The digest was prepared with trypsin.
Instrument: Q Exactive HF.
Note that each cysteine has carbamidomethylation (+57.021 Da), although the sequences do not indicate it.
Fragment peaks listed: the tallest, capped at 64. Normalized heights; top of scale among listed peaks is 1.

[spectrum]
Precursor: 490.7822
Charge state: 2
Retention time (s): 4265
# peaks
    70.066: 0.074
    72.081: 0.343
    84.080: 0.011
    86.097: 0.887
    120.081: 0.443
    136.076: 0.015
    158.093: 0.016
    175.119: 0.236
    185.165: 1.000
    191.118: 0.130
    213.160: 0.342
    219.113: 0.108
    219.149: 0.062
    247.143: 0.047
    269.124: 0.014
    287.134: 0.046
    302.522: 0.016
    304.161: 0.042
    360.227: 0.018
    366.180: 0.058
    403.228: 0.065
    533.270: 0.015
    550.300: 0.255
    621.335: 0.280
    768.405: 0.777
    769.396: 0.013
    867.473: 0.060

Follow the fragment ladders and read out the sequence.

Precursor m/z 490.7822 at 2+ works out to 979.550 Da neutral mass.

Take water plus a proton (19.018) as the start and read the y series from the C-terminus:
y1 175.119: +156.101 = R
y2 304.161: +129.042 = E
y3 403.228: +99.067 = V
y4 550.300: +147.072 = F
y5 621.335: +71.035 = A
y6 768.405: +147.070 = F
y7 867.473: +99.068 = V
From the last y ion to the intact peptide (MH+): 113.08 = L/I

In the b series, reading runs from the N-terminus and begins at a proton (1.007):
b2 213.160: +212.153 = possibly L/I + V
b3 360.227: +147.067 = F

matched_peptide = LVFAFVER; calculated_mass = 979.549 Da. These steps cannot tell L from I.

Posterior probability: 0.99
Fragment annotation:
ion	m/z
immonium V	72.081
immonium L/I	86.097
immonium F	120.081
y1-NH3	158.093
y1	175.119
a2	185.165
int. FA-CO	191.118
b2	213.160
int. FA	219.113
int. VF-CO	219.149
int. VF	247.143
y2-NH3	287.134
y2	304.161
b3	360.227
int. FAF	366.180
y3	403.228
y4-NH3	533.270
y4	550.300
y5	621.335
y6	768.405
y7	867.473